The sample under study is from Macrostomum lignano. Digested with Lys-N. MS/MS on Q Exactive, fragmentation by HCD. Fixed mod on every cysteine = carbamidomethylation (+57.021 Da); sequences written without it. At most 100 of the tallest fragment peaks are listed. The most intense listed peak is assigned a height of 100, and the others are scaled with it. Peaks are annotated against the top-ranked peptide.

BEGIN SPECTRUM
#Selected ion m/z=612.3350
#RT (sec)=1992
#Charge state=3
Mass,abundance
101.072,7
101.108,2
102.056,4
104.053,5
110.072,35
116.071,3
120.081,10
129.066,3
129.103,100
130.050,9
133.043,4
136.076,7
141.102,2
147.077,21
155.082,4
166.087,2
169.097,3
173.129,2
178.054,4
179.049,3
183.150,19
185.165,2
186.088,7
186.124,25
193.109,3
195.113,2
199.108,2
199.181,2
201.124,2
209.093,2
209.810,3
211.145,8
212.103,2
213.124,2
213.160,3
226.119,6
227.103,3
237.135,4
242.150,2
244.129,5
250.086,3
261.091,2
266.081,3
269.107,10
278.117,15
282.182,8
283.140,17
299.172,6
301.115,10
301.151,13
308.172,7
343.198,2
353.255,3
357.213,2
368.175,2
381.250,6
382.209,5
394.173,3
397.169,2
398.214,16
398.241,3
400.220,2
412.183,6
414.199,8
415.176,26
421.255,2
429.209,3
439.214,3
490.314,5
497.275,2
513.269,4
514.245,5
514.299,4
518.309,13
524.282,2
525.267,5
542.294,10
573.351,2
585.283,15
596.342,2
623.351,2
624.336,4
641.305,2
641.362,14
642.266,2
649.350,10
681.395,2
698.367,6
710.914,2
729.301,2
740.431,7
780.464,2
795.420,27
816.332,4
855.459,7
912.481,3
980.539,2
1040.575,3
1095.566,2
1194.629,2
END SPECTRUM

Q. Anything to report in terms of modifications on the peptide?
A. Negative.

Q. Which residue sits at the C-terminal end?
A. Residue: glutamine (Q).

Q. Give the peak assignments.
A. 147.077 is y1 +Q, 278.117 is y2 +M, 415.176 is y3 +H, 514.245 is y4 +V, 585.283 is y5 +A, 698.367 is y6 +I, 795.420 is y7 +P, 398.214 is y7++, 980.539 is y9 +GK, 1095.566 is y10 +D, 1194.629 is y11 +V, 244.129 is b2 +KD, 301.151 is b3 +G, 429.209 is b4 +Q, 542.294 is b5 +L, 641.362 is b6 +V, 740.431 is b7 +V, 855.459 is b8 +D, 912.481 is b9 +G, 1040.575 is b10 +K, 710.914 is b14++, 129.066 is y1-H2O, 130.050 is y1-NH3, 261.091 is y2-NH3, 397.169 is y3-H2O, 226.119 is b2-H2O, 227.103 is b2-NH3, 283.140 is b3-H2O, 412.183 is b4-NH3, 524.282 is b5-H2O, 525.267 is b5-NH3, 623.351 is b6-H2O, 624.336 is b6-NH3, 101.108 is a1, 514.299 is a5, 183.150 is int. PI-CO, 185.165 is int. LV-CO, 186.088 is int. GQ, 186.124 is int. GK, 211.145 is int. PI, 213.160 is int. LV, 237.135 is int. VH, 242.150 is int. QL, 269.107 is int. HM, 282.182 is int. PIA, 299.172 is int. GQL, 301.115 is int. DGQ, 308.172 is int. AVH, 368.175 is int. VHM, 381.250 is int. PIAV, 398.241 is int. GQLV, 400.220 is int. VDGK, 414.199 is int. DGQL, 421.255 is int. IAVH, 439.214 is int. AVHM, 518.309 is int. PIAVH, 649.350 is int. PIAVHM, 101.072 is Imm-Q, 104.053 is Imm-M, 110.072 is Imm-H

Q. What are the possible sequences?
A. KDGQLVVDGKPIAVHMQ
Certainty: high

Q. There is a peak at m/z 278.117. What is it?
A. The identity of the m/z 278.117 peak is y2: the last 2 residues (MQ), charge 1+.

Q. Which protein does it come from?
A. glyceraldehyde-3-phosphate dehydrogenase (phosphorylating) (A0A1I8I4Y4), residues 289 to 305 (other genes whose proteins hold it: 2).